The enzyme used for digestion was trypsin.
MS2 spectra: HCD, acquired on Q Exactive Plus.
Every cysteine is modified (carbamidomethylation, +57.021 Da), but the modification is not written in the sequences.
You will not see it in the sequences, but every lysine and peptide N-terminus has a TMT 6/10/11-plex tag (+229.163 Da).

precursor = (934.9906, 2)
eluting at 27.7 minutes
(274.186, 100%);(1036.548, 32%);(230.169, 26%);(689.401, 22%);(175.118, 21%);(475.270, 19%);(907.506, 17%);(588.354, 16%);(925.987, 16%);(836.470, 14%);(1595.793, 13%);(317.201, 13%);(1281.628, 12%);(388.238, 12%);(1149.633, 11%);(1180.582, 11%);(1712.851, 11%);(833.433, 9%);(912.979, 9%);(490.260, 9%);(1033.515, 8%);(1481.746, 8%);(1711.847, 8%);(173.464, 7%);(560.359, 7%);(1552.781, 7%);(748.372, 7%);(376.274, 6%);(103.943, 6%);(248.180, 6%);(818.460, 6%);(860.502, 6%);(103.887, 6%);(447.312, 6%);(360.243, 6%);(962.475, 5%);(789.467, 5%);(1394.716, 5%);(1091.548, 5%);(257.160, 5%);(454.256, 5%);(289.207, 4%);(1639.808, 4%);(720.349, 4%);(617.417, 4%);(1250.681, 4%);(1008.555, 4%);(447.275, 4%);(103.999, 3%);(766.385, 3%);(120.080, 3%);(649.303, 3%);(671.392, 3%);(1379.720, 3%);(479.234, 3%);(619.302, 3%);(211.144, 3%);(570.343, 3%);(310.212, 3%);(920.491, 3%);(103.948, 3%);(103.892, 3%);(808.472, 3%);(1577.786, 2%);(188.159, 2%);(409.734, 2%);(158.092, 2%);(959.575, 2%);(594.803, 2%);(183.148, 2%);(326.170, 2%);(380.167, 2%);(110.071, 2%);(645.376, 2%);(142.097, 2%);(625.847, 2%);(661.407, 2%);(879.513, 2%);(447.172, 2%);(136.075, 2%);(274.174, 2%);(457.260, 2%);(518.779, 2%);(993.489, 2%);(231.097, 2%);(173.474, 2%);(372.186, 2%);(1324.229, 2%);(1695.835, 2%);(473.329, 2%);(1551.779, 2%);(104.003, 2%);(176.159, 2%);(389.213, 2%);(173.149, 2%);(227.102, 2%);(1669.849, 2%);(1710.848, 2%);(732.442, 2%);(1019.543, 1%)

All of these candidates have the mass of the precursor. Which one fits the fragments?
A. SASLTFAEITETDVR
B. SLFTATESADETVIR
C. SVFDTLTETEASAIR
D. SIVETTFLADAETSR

A.

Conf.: 99%
Peak annotations: y1 = 175.118, y2 = 274.186, y3 = 389.213, y4 = 490.260, y5 = 619.302, y6 = 720.349, y7 = 833.433, y8 = 962.475, y9 = 1033.515, y10 = 1180.582, y11 = 1281.628, y12 = 1394.716, y13 = 1481.746, y14 = 1552.781, b1 = 317.201, b2 = 388.238, b3 = 475.270, b4 = 588.354, b5 = 689.401, b6 = 836.470, b7 = 907.506, b8 = 1036.548, b9 = 1149.633, b10 = 1250.681, b11 = 1379.720, b13 = 1595.793, y1-NH3 = 158.092, y2-NH3 = 257.160, y3-NH3 = 372.186, b3-H2O = 457.260, b4-H2O = 570.343, b5-H2O = 671.392, b6-H2O = 818.460, b13-H2O = 1577.786, a1 = 289.207, a2 = 360.243, a3 = 447.275, a4 = 560.359, a5 = 661.407, a6 = 808.472, a7 = 879.513, a8 = 1008.555, parent-H2O++ = 925.987, internal TE = 231.097, internal TETD = 447.172, Imm-F = 120.080, whole tag = 230.169